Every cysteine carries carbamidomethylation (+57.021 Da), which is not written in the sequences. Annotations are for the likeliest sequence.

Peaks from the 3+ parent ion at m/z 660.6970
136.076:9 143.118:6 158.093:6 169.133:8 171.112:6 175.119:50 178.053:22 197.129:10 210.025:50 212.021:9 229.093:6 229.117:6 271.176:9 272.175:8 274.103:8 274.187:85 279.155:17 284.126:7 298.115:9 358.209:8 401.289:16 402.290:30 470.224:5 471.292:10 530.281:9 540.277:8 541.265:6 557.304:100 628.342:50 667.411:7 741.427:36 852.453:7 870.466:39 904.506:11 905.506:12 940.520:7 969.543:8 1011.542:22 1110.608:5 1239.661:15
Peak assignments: [(143.118, "int. VA-CO"), (158.093, "y(1)-NH3"), (169.133, "int. PV-CO"), (171.112, "int. VA"), (175.119, "y(1)"), (197.129, "int. PV"), (229.117, "int. VE"), (274.103, "int. ASD"), (274.187, "y(2)"), (279.155, "y(5)^2"), (284.126, "int. PAD"), (358.209, "int. KAGT"), (470.224, "int. PVASD"), (471.292, "b(5)"), (540.277, "y(5)-NH3"), (541.265, "int. PVASDA"), (557.304, "y(5)"), (628.342, "y(6)"), (667.411, "b(7)"), (741.427, "y(7)"), (852.453, "y(8)-H2O"), (870.466, "y(8)"), (940.520, "b(10)"), (969.543, "y(9)"), (1011.542, "b(11)"), (1110.608, "b(12)"), (1239.661, "b(13)")]
Potential peptides:
#1 LKAGTPVASDAVELAPADVR (0.99)
Calculated monoisotopic mass: 1979.0688 Da; Intensity explained: 73%; Bonds covered: 10 of 19; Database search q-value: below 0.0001; Protein's organism: Leishmania tarentolae

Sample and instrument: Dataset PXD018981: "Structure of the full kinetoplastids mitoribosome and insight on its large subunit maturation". Species listed for the study: Leishmania tarentolae and Trypanosoma cruzi cruzi. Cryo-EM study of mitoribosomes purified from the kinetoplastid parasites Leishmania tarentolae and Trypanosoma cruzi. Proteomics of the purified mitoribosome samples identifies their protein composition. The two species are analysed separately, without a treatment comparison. Cleavage enzyme: trypsin. Acquired on Q Exactive with HCD.